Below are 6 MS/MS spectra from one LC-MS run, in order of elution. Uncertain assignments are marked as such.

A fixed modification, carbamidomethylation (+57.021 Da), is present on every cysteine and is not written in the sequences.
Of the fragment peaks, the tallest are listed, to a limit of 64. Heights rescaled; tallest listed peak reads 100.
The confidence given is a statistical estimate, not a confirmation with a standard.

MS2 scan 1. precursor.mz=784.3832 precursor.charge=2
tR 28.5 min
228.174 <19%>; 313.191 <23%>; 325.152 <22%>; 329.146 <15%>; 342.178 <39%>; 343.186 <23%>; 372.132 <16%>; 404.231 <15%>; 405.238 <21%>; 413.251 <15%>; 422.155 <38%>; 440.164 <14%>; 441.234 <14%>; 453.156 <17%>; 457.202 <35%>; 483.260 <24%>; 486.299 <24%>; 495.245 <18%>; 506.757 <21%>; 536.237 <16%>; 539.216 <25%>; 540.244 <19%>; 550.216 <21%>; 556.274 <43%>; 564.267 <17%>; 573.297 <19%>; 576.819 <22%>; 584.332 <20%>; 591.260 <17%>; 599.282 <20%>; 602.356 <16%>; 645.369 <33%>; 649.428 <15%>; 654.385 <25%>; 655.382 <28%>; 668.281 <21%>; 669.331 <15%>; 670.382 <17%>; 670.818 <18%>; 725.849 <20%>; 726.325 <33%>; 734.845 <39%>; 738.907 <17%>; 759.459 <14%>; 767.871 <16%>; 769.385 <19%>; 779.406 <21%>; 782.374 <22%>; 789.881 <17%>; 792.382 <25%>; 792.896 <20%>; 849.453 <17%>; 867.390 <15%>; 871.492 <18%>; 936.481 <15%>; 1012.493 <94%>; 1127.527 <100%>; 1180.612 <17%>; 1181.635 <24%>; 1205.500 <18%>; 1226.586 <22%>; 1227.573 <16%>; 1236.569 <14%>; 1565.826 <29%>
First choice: VQNVDPESD[-18.0106]DGLAVK - 0.45; else VQNVDPESDD[-18.0106]GLAVK - 0.20; else VQNVDPES[-18.0106]DDGLAVK - 0.15; else VQNVDPE[-18.0106]SDDGLAVK - 0.05; else another sequence or form - 0.15
Too few site-determining ions to place the modification firmly.
Peak assignments (best match):
b3-NH3: 325.152
NVD internal: 329.146
b3: 342.178
QNVD internal: 457.202
y10^2: 506.757
b5: 556.274
y11^2: 564.267
y6-H2O: 584.332
y6: 602.356
y13^2: 670.818
y14-H2O^2: 725.849
y14-NH3^2: 726.325
y14^2: 734.845
y8-NH3: 769.385
b7: 782.374
y10: 1012.493
y11: 1127.527
y12: 1226.586

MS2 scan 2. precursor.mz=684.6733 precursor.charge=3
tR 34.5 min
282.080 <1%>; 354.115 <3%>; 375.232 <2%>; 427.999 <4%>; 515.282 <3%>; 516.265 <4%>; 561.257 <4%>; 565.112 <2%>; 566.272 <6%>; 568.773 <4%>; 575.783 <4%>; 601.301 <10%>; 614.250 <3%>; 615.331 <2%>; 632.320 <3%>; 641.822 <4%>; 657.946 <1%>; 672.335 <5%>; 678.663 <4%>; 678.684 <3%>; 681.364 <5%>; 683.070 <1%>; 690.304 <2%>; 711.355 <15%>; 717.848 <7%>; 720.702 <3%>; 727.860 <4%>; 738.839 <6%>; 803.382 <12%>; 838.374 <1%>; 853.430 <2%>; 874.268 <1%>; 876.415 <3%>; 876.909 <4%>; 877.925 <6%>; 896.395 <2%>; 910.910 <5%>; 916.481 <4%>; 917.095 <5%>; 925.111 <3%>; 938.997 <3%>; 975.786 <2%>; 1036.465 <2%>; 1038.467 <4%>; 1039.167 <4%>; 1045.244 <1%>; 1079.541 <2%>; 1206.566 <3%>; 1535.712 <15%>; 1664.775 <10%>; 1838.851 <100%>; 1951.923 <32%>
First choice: VLSSQN[+0.9840]GREYLLEEEQR isolated at M+1 - 0.90
Modifications: deamidation on N6 | Formula: C86H139N25O33 | Theoretical neutral mass: 2049.9967 Da | Matched intensity: 61%
Peak assignments:
b5: 515.282
y4: 561.257
parent-NH3^3: 678.663
b12^2: 681.364
y5: 690.304
y11^2: 711.355
y6: 803.382
y14^2: 876.415
y14^2 M+1: 876.909
y15-H2O^2: 910.910
y7: 916.481
y8: 1079.541
y13: 1664.775
y15: 1838.851
y16: 1951.923

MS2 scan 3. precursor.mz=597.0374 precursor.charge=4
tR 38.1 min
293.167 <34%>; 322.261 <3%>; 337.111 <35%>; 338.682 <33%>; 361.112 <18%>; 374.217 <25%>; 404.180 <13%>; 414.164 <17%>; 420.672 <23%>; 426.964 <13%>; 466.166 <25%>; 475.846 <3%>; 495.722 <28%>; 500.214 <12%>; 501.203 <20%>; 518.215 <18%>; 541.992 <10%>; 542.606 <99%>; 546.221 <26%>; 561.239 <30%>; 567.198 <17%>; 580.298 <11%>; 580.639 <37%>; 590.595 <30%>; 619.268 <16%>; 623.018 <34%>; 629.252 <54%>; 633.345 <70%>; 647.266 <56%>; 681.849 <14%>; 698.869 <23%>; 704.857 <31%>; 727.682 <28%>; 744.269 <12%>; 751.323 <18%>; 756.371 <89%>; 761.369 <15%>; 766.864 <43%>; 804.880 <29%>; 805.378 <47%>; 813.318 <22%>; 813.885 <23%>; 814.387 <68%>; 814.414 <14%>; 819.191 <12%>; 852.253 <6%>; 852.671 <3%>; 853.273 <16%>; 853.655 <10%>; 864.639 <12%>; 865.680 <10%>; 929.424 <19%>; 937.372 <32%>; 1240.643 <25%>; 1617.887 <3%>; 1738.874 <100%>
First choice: TSQNSELNN[+0.9840]MQDLVEDYKKK - 0.75; else TSQNSELN[+0.9840]NMQDLVEDYKKK - 0.10; else another sequence or form - 0.15
Too few site-determining ions to place the modification firmly.
Peak assignments (best match):
b4-NH3: 414.164
b5-H2O: 500.214
b5-NH3: 501.203
b5: 518.215
y13^3: 542.606
y14^3: 580.298
a6: 619.268
b6-H2O: 629.252
y10^2: 633.345
b6: 647.266
y11^2: 698.869
y12^2: 756.371
y13-NH3^2: 804.880
y13-NH3^2 M+1: 805.378
y14: 1738.874

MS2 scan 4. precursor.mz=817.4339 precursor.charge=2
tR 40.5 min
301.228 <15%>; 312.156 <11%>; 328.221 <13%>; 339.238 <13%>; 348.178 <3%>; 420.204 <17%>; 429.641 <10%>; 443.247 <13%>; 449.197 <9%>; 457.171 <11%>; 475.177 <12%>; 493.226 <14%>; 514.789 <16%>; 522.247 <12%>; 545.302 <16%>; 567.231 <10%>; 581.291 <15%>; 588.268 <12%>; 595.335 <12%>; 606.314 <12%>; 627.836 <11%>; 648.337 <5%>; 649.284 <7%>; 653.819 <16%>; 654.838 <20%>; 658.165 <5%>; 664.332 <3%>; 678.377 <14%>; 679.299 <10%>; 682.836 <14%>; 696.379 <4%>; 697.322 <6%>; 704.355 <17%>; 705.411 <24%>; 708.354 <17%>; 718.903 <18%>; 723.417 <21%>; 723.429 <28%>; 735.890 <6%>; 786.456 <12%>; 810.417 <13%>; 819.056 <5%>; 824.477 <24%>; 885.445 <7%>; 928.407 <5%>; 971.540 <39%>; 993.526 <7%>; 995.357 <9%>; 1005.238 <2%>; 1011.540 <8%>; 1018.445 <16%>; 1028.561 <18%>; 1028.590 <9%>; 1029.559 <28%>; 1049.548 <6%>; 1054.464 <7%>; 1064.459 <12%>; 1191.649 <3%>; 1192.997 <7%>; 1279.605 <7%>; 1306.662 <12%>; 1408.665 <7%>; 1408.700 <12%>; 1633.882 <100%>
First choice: ILTDYGFTGH[+15.9949]PLRK - 0.40; else ILTDYGFTGHP[+15.9949]LRK - 0.25; else another sequence or form - 0.35
Too few site-determining ions to place the modification firmly.
Peak assignments (best match):
b3: 328.221
b4: 443.247
LTDY internal: 493.226
y9^2: 514.789
b5: 606.314
y11^2: 653.819
y12^2: 704.355
y6: 723.429
b7: 810.417
y7: 824.477
y8: 971.540
y9-NH3: 1011.540
y9: 1028.561
y10: 1191.649
y11: 1306.662
parent: 1633.882

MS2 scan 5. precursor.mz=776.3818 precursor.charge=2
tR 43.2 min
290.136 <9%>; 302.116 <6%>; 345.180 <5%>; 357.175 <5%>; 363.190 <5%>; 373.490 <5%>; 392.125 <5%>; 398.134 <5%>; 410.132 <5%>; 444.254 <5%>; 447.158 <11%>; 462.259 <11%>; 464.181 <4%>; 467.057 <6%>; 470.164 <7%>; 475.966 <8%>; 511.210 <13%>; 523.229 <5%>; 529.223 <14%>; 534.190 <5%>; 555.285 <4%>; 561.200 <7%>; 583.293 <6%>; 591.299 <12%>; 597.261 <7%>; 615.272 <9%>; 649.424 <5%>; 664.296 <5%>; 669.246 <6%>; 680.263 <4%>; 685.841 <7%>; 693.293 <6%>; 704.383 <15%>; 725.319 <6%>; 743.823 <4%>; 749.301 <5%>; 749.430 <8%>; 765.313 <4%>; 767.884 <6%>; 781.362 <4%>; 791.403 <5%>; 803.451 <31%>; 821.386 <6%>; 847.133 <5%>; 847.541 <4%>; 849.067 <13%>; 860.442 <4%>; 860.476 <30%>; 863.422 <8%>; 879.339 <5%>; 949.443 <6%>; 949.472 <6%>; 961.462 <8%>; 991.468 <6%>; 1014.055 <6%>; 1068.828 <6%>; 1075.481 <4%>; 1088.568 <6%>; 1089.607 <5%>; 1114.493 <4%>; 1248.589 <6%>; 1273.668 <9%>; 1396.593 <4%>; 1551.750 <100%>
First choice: YN[+0.9840]GQDLGVLEVESK - 0.95
Modifications: deamidation on N2 | Formula: C67H106N16O26 | Theoretical neutral mass: 1550.7464 Da | Matched intensity: 50%
Peak assignments:
y3-H2O: 345.180
QDL internal: 357.175
y3: 363.190
y4-H2O: 444.254
b4-NH3: 447.158
y4: 462.259
b4: 464.181
b5-H2O: 561.200
y5: 591.299
y13-H2O^2: 685.841
y6: 704.383
b7: 749.301
y7: 803.451
y8: 860.476
b9: 961.462
y10: 1088.568
y12: 1273.668
parent: 1551.750

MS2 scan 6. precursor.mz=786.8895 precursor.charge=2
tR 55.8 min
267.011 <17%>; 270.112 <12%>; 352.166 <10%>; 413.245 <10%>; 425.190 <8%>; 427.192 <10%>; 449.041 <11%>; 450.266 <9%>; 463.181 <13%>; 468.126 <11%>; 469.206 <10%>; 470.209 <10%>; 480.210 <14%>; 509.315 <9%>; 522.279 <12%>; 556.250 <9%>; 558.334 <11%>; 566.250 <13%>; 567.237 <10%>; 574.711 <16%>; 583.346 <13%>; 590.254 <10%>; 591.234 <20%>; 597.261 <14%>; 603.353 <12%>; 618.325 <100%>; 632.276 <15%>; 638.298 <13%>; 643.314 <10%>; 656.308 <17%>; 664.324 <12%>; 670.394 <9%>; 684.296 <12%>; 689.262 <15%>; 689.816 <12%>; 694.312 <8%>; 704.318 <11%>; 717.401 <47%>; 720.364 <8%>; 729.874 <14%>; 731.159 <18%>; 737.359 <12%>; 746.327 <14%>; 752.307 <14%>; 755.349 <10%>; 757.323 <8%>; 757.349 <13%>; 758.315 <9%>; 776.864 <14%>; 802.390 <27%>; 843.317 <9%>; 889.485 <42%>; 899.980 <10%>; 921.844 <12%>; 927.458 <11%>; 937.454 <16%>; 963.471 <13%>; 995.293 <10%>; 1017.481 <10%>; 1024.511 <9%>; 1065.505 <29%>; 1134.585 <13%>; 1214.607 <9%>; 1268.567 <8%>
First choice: VCVD[-18.0106]EVTAVPTLCK - 0.30; else VCVDE[-18.0106]VTAVPTLCK - 0.05; else another sequence or form - 0.65
Too few site-determining ions to place the modification firmly.
Peak assignments (best match):
y5: 618.325
a6: 656.308
b6: 684.296
y6: 717.401
y13^2: 737.359
y8: 889.485
b9-H2O: 937.454
y11: 1214.607

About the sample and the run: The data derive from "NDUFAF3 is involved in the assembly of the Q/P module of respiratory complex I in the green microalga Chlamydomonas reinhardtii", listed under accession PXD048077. The sample was taken from Chlamydomonas reinhardtii. The study asks how mitochondrial complex I, including the ferredoxin bridge and carbonic anhydrase domain, is assembled in Chlamydomonas reinhardtii, focusing on the assembly factor NDUFAF3. Mitochondria from a strain with C-terminally 3xFLAG-tagged NDUFAF3 were used for anti-FLAG immunoprecipitations, compared with wild-type mitochondria. Protein G immunoprecipitations with or without TYKY antibodies were also run, and interacting proteins were identified by mass spectrometry. Sample details: material: purified mitochondria; extract: immunoprecipitation eluate. Enzyme: trypsin. The measurements were made on Q Exactive.